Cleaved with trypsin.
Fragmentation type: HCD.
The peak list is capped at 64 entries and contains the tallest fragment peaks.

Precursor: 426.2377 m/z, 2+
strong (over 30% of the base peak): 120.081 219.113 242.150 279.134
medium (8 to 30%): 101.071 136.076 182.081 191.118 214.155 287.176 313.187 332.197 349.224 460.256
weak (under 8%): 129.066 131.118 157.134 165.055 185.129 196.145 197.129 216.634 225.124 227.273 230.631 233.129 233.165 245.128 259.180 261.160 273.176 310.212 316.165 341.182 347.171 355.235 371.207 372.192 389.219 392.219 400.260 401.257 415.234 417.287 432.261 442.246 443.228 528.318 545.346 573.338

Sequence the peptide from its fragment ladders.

With m/z 426.2377 and charge 2+, the precursor has a neutral mass of 850.461 Da.

The y series is read from the C-terminus and starts from water plus a proton (19.018):
y1 182.081: +163.063 = Y
y2 279.134: +97.053 = P
y3 392.219: +113.085 = L/I
Step from the final y ion to the whole peptide (MH+): 459.25 = a stretch that the mass alone does not identify

b ions in order from the N-terminus, measured from a proton (1.007):
b2 219.113: +218.106 = maybe A + F; order not shown
b3 332.197: +113.084 = L/I
b4 460.256: +128.059 = Q
b5 573.338: +113.082 = L/I
How far from the last b ion to MH+ minus water? 260.12 = maybe L/I + M(+15.99), or P + Y; order not shown

So far the sequence reads <gap 218.106>LQLPY, with masses in place of the unread parts. Leu and Ile weigh the same, so both are written L.

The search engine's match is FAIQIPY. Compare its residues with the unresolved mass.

The gap of 218.106 is FA, calculated 218.106.
The peptide's calculated mass is 850.459 Da.

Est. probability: 95%
Peak labels: 101.071 imm. Q | 120.081 imm. F | 136.076 imm. Y | 157.134 internal AI-CO | 182.081 y1 | 185.129 internal AI | 191.118 a2 | 214.155 internal IQ-CO | 219.113 b2 | 242.150 internal IQ | 279.134 y2 | 313.187 internal AIQ | 332.197 b3 | 355.235 internal IQI | 392.219 y3 | 432.261 a4 | 442.246 b4-H2O | 443.228 b4-NH3 | 460.256 b4 | 545.346 a5 | 573.338 b5